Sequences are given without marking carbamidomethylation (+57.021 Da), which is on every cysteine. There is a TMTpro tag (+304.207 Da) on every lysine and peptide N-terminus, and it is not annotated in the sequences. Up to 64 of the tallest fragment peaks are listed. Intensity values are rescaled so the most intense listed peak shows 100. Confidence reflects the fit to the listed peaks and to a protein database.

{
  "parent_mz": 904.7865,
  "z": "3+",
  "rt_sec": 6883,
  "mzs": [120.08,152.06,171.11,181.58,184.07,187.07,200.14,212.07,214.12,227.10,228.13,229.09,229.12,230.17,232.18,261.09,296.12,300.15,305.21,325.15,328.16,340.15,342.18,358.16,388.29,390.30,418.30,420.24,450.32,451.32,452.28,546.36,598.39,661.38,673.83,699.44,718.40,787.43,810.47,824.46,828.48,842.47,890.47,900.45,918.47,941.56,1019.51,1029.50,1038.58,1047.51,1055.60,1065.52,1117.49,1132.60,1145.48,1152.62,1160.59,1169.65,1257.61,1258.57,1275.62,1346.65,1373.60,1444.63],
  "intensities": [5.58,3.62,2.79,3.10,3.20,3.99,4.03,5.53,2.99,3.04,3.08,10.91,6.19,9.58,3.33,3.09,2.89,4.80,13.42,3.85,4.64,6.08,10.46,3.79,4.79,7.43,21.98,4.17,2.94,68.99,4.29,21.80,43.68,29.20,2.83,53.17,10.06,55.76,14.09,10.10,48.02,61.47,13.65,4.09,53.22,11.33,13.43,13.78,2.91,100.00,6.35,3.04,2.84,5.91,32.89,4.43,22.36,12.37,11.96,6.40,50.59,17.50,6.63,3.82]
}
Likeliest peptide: LQDGS(ph)MEIDAVNNLETFK
How sure: secure, 99%
Lower-ranked matches: n/a
Modifications: phosphorylation on S5 | Chemical formula: C102[13C]14H189N24[15N]4O41PS | Monoisotopic mass: 2711.3374 Da | Error: +0.1 ppm | Intensity explained: 80% | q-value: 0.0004 | Source protein: Leukocyte cell-derived chemotaxin 1 (Cnmd, Q9Z1F6) | Organism: Mus musculus | Order not shown by the fragments: S5-E7
Matched peaks:
1047.51: b7-98
451.32: y1
787.43: b5-98
918.47: b6-98
699.44: y3
1275.62: b9-98
828.48: y4
598.39: y2
1145.48: b7
661.38: b3
1160.59: b8-98
418.30: b1
546.36: b2
1346.65: b10-98
810.47: y4-18
305.21: intact tag
1169.65: y7
941.56: y5
229.09: internal NN
342.18: internal NNL
718.40: b4
390.30: a1
1373.60: b9
1258.57: b8
1055.60: y6
229.12: internal ID
340.15: internal EID-18
120.08: Imm-F
300.15: internal IDA
328.16: internal VNN
1152.62: y7-17
200.14: internal NL-28
187.07: internal DA
1444.63: b10
358.16: internal EID
261.09: internal ME
228.13: internal NL
214.12: internal VN
1038.58: y6-17
1117.49: a7
171.11: internal AV

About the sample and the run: This one is from Mus musculus. Recorded for this sample: material: chondrocytes; extract: phosphopeptide enriched (Fe-NTA); fraction: 07. Digest: trypsin. Mass spectrometer used: Orbitrap Fusion Lumos.